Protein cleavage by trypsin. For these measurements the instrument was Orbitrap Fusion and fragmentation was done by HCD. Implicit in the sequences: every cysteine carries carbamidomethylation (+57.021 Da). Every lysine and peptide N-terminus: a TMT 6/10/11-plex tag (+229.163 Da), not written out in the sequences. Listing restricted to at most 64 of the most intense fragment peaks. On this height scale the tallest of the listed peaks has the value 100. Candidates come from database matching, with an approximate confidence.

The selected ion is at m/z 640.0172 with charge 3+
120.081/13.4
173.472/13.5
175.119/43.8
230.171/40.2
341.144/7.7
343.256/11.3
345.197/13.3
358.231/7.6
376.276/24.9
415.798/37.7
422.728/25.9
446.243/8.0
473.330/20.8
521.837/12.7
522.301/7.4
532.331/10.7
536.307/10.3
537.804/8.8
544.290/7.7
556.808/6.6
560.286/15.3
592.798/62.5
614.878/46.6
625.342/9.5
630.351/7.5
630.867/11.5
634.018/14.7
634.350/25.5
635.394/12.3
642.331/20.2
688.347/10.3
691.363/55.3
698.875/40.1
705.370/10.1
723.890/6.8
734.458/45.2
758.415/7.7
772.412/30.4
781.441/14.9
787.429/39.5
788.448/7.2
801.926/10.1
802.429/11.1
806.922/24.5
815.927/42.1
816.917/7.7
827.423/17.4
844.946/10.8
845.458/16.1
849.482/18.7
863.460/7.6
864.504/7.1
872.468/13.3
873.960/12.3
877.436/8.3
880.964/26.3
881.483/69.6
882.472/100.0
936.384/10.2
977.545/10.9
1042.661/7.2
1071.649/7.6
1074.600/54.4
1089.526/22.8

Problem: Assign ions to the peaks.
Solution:
y1: 175.119
y4: 522.301
y5: 635.394
y6: 734.458
y7: 849.482
y8: 977.545
y9: 1074.600
y9++: 537.804
y13++: 787.429
b1: 345.197
b2: 446.243
b3: 560.286
b4: 688.347
b5++: 422.728
b8++: 592.798
b9++: 642.331
b10++: 698.875
b11++: 772.412
b12++: 815.927
b13++: 872.468
b5-NH3: 827.423
b12-H2O++: 806.922
b13-H2O++: 863.460
precursor-H2O+++: 634.018
precursor-NH3+++: 634.350
int. PQD: 341.144
imm F: 120.081
whole tag: 230.171

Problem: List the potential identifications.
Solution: DTNQRPQDVLFSIR
Confidence: 0.99